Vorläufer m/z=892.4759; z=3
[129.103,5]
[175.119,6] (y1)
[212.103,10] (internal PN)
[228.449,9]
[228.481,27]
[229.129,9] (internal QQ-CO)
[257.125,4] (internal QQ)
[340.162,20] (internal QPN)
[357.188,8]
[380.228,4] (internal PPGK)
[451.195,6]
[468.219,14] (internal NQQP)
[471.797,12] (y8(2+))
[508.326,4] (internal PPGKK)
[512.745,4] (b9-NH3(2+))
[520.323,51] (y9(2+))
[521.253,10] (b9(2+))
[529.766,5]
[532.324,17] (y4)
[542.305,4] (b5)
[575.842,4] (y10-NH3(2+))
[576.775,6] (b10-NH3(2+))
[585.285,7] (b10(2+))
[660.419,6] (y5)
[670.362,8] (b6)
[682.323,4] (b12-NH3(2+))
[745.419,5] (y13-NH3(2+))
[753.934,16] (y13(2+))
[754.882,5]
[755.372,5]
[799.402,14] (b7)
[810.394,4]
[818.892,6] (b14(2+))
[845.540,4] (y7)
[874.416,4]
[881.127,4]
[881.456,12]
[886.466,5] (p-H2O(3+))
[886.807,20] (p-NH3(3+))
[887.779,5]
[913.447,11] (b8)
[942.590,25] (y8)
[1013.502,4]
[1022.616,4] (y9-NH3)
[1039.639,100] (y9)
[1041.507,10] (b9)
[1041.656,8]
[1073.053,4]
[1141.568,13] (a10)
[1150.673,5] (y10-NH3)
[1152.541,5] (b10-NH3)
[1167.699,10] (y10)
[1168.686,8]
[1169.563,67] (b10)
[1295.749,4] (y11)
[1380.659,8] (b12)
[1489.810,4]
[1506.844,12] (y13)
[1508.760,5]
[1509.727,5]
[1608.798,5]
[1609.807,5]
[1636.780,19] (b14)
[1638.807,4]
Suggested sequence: RLGTNQENQQPNQQPPGKKPFLR, probability 99%
Modified residues: none | Calculated monoisotopic mass: 2674.4052 Da | Matched intensity: 79% | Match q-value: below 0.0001 | Protein's organism: Homo sapiens

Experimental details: The origin of the sample is Homo sapiens. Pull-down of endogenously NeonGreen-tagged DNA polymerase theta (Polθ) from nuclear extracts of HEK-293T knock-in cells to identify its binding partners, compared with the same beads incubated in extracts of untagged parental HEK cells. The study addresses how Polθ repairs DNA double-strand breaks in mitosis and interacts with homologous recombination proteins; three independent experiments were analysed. Sample details: strain: HEK-293T; material: nuclear extract; extract: mNeonGreen-Trap immunoprecipitation. Peptides were produced with trypsin as the protease. Peptides were fragmented with HCD and the spectra were recorded on Orbitrap Exploris 480.